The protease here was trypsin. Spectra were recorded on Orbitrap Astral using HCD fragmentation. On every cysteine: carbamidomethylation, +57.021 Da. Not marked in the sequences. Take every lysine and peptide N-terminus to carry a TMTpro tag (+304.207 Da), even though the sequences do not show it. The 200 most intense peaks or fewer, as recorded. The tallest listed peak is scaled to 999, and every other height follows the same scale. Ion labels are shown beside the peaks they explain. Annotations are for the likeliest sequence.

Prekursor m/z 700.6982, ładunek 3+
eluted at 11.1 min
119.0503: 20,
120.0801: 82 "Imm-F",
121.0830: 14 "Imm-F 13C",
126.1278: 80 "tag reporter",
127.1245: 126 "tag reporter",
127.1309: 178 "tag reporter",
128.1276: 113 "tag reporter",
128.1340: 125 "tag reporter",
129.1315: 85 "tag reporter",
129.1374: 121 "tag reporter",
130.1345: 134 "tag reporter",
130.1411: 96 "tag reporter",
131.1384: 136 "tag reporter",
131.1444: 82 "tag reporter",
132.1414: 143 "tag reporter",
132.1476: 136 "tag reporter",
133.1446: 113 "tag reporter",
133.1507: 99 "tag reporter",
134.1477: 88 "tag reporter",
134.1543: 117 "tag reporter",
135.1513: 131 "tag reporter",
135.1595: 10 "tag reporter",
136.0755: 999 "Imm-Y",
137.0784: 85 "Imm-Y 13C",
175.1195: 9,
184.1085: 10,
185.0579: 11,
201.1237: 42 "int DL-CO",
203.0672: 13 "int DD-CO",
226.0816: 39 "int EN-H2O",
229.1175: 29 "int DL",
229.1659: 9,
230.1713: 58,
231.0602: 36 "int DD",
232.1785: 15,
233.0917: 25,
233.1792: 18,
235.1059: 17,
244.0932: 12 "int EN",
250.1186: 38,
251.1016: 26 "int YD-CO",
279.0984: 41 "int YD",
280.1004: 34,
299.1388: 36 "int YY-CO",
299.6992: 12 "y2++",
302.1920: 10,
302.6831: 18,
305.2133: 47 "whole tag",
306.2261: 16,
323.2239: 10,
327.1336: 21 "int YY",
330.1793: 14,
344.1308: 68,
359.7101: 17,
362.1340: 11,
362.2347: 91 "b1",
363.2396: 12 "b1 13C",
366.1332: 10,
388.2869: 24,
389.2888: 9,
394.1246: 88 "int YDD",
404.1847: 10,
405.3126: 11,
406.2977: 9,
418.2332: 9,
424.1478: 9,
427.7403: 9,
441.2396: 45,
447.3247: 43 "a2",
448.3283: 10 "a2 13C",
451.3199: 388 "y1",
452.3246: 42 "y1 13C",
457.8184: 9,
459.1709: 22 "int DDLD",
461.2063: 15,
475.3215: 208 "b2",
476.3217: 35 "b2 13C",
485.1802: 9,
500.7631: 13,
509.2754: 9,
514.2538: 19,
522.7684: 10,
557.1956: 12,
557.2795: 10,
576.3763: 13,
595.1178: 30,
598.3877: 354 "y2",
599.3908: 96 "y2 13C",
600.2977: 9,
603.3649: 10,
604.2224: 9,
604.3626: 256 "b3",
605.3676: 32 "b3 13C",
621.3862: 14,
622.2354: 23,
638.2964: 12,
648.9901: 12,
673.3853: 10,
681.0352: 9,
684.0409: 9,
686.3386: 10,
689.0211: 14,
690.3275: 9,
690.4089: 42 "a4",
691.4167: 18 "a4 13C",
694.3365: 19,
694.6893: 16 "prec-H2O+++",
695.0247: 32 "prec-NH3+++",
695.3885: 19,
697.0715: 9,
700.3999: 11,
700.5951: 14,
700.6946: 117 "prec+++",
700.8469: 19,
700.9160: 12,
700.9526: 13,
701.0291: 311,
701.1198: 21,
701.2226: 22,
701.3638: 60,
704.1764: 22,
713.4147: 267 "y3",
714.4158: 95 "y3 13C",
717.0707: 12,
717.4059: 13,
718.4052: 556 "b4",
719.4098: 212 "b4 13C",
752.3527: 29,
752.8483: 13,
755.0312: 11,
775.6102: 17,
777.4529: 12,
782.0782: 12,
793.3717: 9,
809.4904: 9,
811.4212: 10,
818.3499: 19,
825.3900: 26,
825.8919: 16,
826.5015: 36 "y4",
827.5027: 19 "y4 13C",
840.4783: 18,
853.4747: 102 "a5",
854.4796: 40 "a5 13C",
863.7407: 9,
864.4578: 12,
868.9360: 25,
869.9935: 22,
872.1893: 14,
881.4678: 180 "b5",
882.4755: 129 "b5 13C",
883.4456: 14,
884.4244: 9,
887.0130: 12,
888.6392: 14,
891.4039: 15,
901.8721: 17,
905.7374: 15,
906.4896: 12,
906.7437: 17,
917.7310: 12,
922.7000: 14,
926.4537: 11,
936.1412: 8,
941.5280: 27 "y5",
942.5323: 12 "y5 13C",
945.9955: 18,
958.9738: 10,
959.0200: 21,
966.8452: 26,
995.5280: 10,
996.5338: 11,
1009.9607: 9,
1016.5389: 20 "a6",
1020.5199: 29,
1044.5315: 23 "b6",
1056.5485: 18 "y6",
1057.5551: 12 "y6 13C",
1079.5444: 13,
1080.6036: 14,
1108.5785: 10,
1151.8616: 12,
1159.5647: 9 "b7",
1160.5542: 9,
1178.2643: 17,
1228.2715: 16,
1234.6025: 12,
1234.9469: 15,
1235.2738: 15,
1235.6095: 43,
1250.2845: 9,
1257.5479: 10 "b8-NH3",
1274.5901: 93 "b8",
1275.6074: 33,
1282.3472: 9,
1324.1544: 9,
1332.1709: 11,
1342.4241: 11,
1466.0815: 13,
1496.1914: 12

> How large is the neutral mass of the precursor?
2099.073 Da, the result of (m/z minus 1.00728) times 3.

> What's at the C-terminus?
Lysine, symbol K.

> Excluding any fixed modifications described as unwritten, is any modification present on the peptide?
No, none to report.

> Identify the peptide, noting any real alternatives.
{"GIENYYDDLDFK": "99%"}

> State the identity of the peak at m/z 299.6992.
Peak m/z 299.6992 -> y2++: the last 2 residues (FK), charge 2+.

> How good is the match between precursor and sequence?
m/z calculated: 700.6976. Resulting error: +0.9 ppm.

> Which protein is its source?
Tetraspanin-15 (TSPAN15, O95858), residues 131 to 142.